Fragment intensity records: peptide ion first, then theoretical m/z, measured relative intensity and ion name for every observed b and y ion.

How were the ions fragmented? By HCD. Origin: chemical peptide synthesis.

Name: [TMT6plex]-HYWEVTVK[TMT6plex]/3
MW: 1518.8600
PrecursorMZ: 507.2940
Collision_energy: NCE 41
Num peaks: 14
184.118 2 b1++
265.650 5 b2++
358.690 24 b3++
367.229 98 b1
376.276 100 y1
423.211 29 b4++
472.745 2 b5++
475.344 58 y2
530.292 81 b2
576.392 78 y3
675.460 17 y4
716.372 30 b3
804.503 9 y5
845.414 27 b4

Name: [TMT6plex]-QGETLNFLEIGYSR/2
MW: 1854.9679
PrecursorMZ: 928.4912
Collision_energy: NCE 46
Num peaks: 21
175.119 82 y1
262.151 16 y2
358.229 72 b1
415.250 33 b2
425.214 9 y3
482.236 28 y4
544.293 85 b3
595.320 45 y5
645.341 88 b4
724.362 10 y6
758.425 43 b5
837.446 7 y7
872.468 100 b6
984.515 6 y8
1019.536 22 b7
1098.558 4 y9
1132.620 4 b8
1211.642 3 y10
1261.663 3 b9
1312.690 2 y11
1498.754 3 y13

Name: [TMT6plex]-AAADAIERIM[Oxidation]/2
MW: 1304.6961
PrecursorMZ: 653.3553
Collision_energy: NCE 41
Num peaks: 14
166.053 9 y1
279.137 5 y2
301.207 27 b1
372.244 18 b2
435.238 3 y3
443.282 11 b3
514.290 35 b8++
558.308 100 b4
570.832 3 b9++
629.346 96 b5
742.430 41 b6
748.402 5 y6
871.472 38 b7
934.466 2 y8

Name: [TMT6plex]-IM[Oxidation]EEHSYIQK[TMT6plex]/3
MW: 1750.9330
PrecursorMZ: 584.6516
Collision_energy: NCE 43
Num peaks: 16
252.671 1 y2++
309.213 1 y3++
343.254 26 b1
376.276 80 y1
443.221 43 b5++
486.737 20 b6++
490.290 14 b2
502.790 3 y6++
504.334 100 y2
568.268 1 b7++
617.418 52 y3
619.332 24 b3
748.375 41 b4
780.482 24 y4
867.514 22 y5
885.434 1 b5

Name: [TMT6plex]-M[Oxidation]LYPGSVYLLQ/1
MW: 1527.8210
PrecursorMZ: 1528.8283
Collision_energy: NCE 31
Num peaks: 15
147.076 2 y1
260.160 5 y2
377.206 23 b1
490.290 41 b2
536.308 4 y4
653.353 100 b3
750.406 3 b4
807.427 7 b5
876.483 45 y8
894.459 27 b6
993.528 26 b7
1039.546 8 y9
1156.591 30 b8
1269.675 27 b9
1382.759 15 b10

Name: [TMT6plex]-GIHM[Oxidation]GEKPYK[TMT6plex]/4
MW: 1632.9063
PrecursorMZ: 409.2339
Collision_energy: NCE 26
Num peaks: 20
269.171 100 b3++
270.173 6 y2++
287.192 7 b1
318.700 56 y3++
342.689 29 b4++
365.865 15 b8+++
366.534 13 y7+++
371.199 5 b5++
376.276 79 y1
382.747 10 y4++
400.276 99 b2
412.220 25 y8+++
420.220 13 b9+++
435.721 15 b6++
475.779 53 y6++
499.768 26 b7++
537.335 18 b3
539.339 38 y2
549.297 79 y7++
636.392 56 y3

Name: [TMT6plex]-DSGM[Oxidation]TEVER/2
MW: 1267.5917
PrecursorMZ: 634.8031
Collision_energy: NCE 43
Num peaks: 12
175.119 100 y1
304.162 6 y2
345.197 33 b1
403.230 31 y3
432.229 11 b2
489.251 16 b3
532.273 38 y4
633.320 11 y5
636.286 6 b4
737.334 3 b5
866.376 5 b6
924.409 1 y8

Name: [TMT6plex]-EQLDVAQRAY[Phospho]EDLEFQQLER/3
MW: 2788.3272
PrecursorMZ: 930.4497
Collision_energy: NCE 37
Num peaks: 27
175.119 67 y1
304.162 7 y2
359.213 35 b1
417.246 11 y3
487.271 23 b2
545.304 17 y4
585.327 23 b8++
600.355 14 b3
620.846 8 b9++
715.382 100 b4
742.361 8 b10++
814.451 31 b5
820.431 28 y6
864.396 65 b12++
885.488 22 b6
920.938 20 b13++
949.474 21 y7
985.459 42 b14++
1013.547 11 b7
1037.983 31 y16++
1058.993 13 b15++
1062.558 51 y8
1123.022 9 b16++
1177.585 20 y9
1306.627 10 y10
1308.115 8 b19++
1549.657 9 y11

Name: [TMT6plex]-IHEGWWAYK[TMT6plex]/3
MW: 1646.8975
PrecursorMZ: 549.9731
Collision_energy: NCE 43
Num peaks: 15
240.660 30 b2++
305.182 29 b3++
333.692 56 b4++
343.254 75 b1
376.276 97 y1
426.732 10 b5++
480.313 67 b2
519.772 3 b6++
520.282 2 y6++
539.339 100 y2
609.356 40 b3
610.376 98 y3
666.377 64 b4
796.456 17 y4
852.457 11 b5

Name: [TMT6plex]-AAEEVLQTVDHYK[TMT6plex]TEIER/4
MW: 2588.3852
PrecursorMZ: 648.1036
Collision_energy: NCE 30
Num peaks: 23
175.119 3 y1
372.244 1 b2
435.577 2 y8+++
501.287 3 b3
502.801 2 y6++
506.942 2 y10+++
540.625 3 y11+++
583.311 2 y12+++
584.332 4 y7++
621.005 5 y13+++
630.330 20 b4
648.359 100 b13+++
652.862 11 y8++
710.375 13 y9++
711.875 1 b11++
729.398 26 b5
759.909 10 y10++
805.765 3 b17+++
810.433 23 y11++
842.482 9 b6
874.462 14 y12++
931.004 6 y13++
970.541 2 b7

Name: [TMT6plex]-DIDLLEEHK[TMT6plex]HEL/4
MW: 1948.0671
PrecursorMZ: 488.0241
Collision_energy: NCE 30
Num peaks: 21
132.102 1 y1
298.178 1 y5+++
345.197 9 b1
384.207 1 y7+++
398.203 10 y3
421.901 9 y8+++
446.764 14 y5++
458.281 25 b2
459.596 3 y9+++
511.285 20 y6++
517.964 1 b9+++
563.651 3 b10+++
573.308 100 b3
575.806 97 y7++
606.665 2 b11+++
632.348 72 y8++
686.392 44 b4
688.890 13 y9++
746.404 3 y10++
755.461 4 y4
799.476 3 b5

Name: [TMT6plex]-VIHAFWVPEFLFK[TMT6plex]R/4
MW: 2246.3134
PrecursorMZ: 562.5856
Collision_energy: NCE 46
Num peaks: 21
175.119 14 y1
290.194 79 b3++
325.713 23 b4++
329.239 46 b1
396.768 2 y4++
399.247 4 b5++
442.323 100 b2
470.303 18 y5++
492.287 2 b6++
532.377 2 y2
534.824 5 y6++
579.382 24 b3
583.350 36 y7++
632.884 9 y8++
650.419 13 b4
679.445 2 y3
792.529 2 y4
797.487 5 b5
939.598 3 y5
1068.640 2 y6
1165.693 12 y7

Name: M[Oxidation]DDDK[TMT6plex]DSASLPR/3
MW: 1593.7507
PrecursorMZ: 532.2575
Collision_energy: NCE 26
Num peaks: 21
175.119 78 y1
263.070 35 b2
272.172 32 y2
315.682 5 y6++
373.196 10 y7++
378.097 17 b3
385.256 17 y3
425.694 55 b5++
472.288 88 y4
483.208 82 b6++
493.124 8 b4
526.724 23 b7++
543.325 70 y5
551.825 47 y8++
562.242 12 b8++
605.758 7 b9++
609.338 55 y9++
630.357 62 y6
666.852 100 y10++
710.827 13 b11++
745.384 58 y7